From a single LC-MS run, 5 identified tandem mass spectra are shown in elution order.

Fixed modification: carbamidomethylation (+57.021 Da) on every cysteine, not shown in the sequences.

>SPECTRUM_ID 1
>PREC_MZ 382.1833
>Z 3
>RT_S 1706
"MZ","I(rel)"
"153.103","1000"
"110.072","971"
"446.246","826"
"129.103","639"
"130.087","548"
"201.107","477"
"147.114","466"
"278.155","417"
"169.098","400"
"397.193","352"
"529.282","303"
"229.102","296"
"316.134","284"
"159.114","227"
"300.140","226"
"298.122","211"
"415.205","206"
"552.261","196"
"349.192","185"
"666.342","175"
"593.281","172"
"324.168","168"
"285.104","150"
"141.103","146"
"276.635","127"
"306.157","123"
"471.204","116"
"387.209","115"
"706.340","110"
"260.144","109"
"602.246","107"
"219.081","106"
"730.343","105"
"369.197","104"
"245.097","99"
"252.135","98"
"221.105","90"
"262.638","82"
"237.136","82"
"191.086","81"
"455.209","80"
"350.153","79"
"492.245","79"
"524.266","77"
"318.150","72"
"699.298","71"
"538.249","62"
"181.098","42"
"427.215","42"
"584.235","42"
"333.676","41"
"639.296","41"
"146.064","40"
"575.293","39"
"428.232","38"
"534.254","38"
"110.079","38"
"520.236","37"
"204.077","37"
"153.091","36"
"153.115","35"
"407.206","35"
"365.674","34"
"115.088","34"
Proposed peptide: PMSVHM[+15.9949]PAMK
Confidence: confident, 99%
Share of listed intensity explained: 79%
Bond coverage: 8 of 9
Protein: Cerebral dopamine neurotrophic factor (CDNF, Q49AH0)
Location: 102-111
Protein's organism: Homo sapiens
Neutral mass: 1143.528 Da
Fragment assignments: 110.072 (imm H), 129.103 (y1-H2O), 130.087 (y1-NH3), 141.103 (int. PA-CO), 147.114 (y1), 169.098 (int. PA), 191.086 (int. MS-CO), 201.107 (a2), 219.081 (int. MS), 229.102 (b2), 237.136 (int. VH), 245.097 (int. M[+15.9949]P), 260.144 (y2-H2O), 276.635 (b5^2), 278.155 (y2), 285.104 (int. HM[+15.9949]), 298.122 (b3-H2O), 300.140 (int. PAM), 306.157 (int. SVH-H2O), 316.134 (b3), 318.150 (int. MSV), 324.168 (int. SVH), 333.676 (y6-CH4SO^2), 349.192 (y3), 350.153 (b6^2), 365.674 (y6^2), 387.209 (a4), 397.193 (b4-H2O), 415.205 (b4), 428.232 (y4-H2O), 446.246 (y4), 455.209 (int. MSVH), 471.204 (int. SVHM[+15.9949]), 524.266 (a5), 529.282 (y5-CH4SO), 534.254 (b5-H2O), 552.261 (b5), 593.281 (y5), 666.342 (y6-CH4SO), 699.298 (b6), 730.343 (y6)

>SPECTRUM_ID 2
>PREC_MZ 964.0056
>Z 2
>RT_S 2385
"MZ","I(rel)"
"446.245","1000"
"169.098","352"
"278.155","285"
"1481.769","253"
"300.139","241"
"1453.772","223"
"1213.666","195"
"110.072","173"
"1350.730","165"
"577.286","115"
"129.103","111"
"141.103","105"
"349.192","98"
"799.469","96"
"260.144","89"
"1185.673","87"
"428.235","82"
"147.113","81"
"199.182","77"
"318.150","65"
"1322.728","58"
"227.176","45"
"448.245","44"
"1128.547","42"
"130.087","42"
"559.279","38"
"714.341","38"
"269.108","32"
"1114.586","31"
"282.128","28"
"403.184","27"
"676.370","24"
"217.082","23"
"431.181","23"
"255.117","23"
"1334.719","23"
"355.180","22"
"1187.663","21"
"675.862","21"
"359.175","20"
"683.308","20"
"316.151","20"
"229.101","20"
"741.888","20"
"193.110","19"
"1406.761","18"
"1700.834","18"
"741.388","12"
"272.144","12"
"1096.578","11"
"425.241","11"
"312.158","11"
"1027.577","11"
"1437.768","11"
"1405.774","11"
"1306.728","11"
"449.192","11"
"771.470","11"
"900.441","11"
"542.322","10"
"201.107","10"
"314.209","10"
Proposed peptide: ILSEVTRPMSVHMPAMK
Confidence: confident, 99%
Share of listed intensity explained: 92%
Bond coverage: 12 of 16
Protein: Cerebral dopamine neurotrophic factor (CDNF, Q49AH0)
Location: 95-111
Protein's organism: Homo sapiens
Neutral mass: 1925.997 Da
Fragment assignments: 110.072 (imm H), 129.103 (y1-H2O), 130.087 (y1-NH3), 141.103 (int. PA-CO), 147.113 (y1), 169.098 (int. PA), 199.182 (a2), 201.107 (int. PM-CO), 217.082 (int. SE), 227.176 (b2), 229.101 (int. PM), 260.144 (y2-H2O), 269.108 (int. HM), 278.155 (y2), 300.139 (int. MPA), 314.209 (b3), 316.151 (int. SEV), 318.150 (int. MSV), 349.192 (y3), 425.241 (b4-H2O), 428.235 (y4-H2O), 431.181 (int. MPAM), 446.245 (y4), 542.322 (b5), 577.286 (y5), 675.862 (b12^2), 676.370 (b12^2 iso1), 683.308 (int. PMSVHM), 714.341 (y6), 741.388 (b13^2), 741.888 (b13^2 iso1), 799.469 (b7), 900.441 (y8), 1096.578 (b10-H2O), 1114.586 (b10), 1128.547 (y10), 1185.673 (a11), 1213.666 (b11), 1322.728 (a12), 1350.730 (b12), 1453.772 (a13), 1481.769 (b13), 1700.834 (y15)

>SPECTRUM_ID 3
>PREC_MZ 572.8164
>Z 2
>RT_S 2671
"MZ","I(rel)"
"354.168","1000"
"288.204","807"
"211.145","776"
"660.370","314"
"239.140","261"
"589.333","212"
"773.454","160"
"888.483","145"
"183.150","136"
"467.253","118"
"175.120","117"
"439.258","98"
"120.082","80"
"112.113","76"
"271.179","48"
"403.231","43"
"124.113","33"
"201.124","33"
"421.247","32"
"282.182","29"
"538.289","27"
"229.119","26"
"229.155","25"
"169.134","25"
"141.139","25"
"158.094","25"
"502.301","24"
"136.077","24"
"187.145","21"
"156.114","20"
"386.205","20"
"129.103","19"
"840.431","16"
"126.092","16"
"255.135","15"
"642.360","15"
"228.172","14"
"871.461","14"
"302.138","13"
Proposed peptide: [+42.0106]-TLDLASVDLR
Confidence: confident, 99%
Share of listed intensity explained: 70%
Bond coverage: 8 of 9
Protein: Cerebral dopamine neurotrophic factor (CDNF, Q49AH0)
Location: 131-140
Protein's organism: Homo sapiens
Neutral mass: 1143.618 Da
Fragment assignments: 158.094 (y1-NH3), 175.120 (y1), 201.124 (int. LD-CO), 229.119 (int. LD), 229.155 (a2), 239.140 (b2-H2O), 271.179 (y2-NH3), 288.204 (y2), 302.138 (int. SVD), 354.168 (b3-H2O), 386.205 (y3-NH3), 403.231 (y3), 467.253 (b4-H2O), 502.301 (y4), 538.289 (b5-H2O), 589.333 (y5), 642.360 (y6-H2O), 660.370 (y6), 773.454 (y7), 871.461 (y8-NH3), 888.483 (y8)

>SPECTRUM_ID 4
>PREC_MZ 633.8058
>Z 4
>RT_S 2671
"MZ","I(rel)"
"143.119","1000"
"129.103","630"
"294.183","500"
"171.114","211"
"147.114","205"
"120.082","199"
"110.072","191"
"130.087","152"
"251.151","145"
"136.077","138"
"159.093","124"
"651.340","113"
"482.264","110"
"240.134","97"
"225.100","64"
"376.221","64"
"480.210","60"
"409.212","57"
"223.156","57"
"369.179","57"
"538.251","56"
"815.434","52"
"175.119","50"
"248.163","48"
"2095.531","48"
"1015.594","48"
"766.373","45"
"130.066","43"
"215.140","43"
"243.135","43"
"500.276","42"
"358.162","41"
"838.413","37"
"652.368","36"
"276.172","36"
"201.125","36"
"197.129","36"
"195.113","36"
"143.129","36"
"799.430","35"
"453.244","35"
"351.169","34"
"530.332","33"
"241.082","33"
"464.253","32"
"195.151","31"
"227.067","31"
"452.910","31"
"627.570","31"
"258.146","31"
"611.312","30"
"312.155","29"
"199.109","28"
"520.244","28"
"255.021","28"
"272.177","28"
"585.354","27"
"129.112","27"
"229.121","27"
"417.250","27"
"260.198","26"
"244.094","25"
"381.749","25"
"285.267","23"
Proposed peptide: AVEEKIEWLESHQDADIEDFK via the M+1 peak
Confidence: fairly confident, 90%
Share of listed intensity explained: 71%
Bond coverage: 8 of 20
Protein: Endoplasmic reticulum chaperone BiP (HSPA5, P11021)
Location: 597-617
Protein's organism: Homo sapiens
Neutral mass: 2531.194 Da (M+1 peak)
Fragment assignments: 110.072 (imm H), 120.082 (imm F), 129.103 (y1-H2O), 130.087 (y1-NH3), 143.119 (a2), 147.114 (y1), 159.093 (imm W), 171.114 (b2), 201.125 (int. VE-CO), 215.140 (int. IE-CO), 225.100 (int. SH), 229.121 (int. VE), 240.134 (int. EK-H2O), 243.135 (int. IE), 244.094 (int. QD), 258.146 (int. EK), 276.172 (y2-H2O), 294.183 (y2), 358.162 (int. VEE), 409.212 (y3), 500.276 (int. EEKI), 520.244 (y4-H2O), 538.251 (y4), 651.340 (y5), 652.368 (b6-H2O), 766.373 (y6), 799.430 (b7)

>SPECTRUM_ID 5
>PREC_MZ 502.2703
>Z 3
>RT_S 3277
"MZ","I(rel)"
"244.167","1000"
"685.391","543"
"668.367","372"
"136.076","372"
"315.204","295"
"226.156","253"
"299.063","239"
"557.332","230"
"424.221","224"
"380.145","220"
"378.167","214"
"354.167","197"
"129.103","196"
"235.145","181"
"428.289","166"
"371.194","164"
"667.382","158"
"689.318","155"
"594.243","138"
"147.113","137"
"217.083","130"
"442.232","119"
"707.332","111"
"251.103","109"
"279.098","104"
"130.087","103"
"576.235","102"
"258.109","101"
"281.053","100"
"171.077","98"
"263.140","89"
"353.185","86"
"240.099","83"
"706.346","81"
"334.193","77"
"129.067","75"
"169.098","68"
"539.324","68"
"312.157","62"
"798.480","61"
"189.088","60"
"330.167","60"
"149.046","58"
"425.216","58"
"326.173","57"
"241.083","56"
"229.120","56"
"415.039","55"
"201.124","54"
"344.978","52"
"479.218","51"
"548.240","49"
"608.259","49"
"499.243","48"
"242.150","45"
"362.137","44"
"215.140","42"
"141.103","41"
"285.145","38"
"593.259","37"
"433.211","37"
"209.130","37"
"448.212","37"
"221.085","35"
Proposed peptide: TDYVN[+0.9840]LIQELAPK
Confidence: confident, 99%
Share of listed intensity explained: 78%
Bond coverage: 11 of 12
Protein: Cerebral dopamine neurotrophic factor (CDNF, Q49AH0)
Location: 165-177
Protein's organism: Homo sapiens
Neutral mass: 1503.789 Da
Fragment assignments: 129.103 (y1-H2O), 130.087 (y1-NH3), 136.076 (imm Y), 141.103 (int. AP-CO), 147.113 (y1), 169.098 (int. AP), 189.088 (a2), 201.124 (int. N[+0.9840]L-CO), 217.083 (b2), 226.156 (y2-H2O), 229.120 (int. N[+0.9840]L), 235.145 (int. YV-CO), 240.099 (int. QE-H2O), 242.150 (int. IQ), 244.167 (y2), 251.103 (int. DY-CO), 258.109 (int. QE), 263.140 (int. YV), 279.098 (int. DY), 315.204 (y3), 334.193 (y6-H2O^2), 353.185 (int. IQE-H2O), 362.137 (b3-H2O), 371.194 (int. IQE), 378.167 (int. DYV), 380.145 (b3), 428.289 (y4), 442.232 (int. QELA), 479.218 (b4), 539.324 (y5-H2O), 557.332 (y5), 576.235 (b5-H2O), 594.243 (b5), 667.382 (y6-H2O), 668.367 (y6-NH3), 685.391 (y6), 689.318 (b6-H2O), 707.332 (b6), 798.480 (y7)

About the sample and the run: In terms of species, the sample is from Homo sapiens. The proteins had been digested by trypsin. The method of fragmentation was HCD.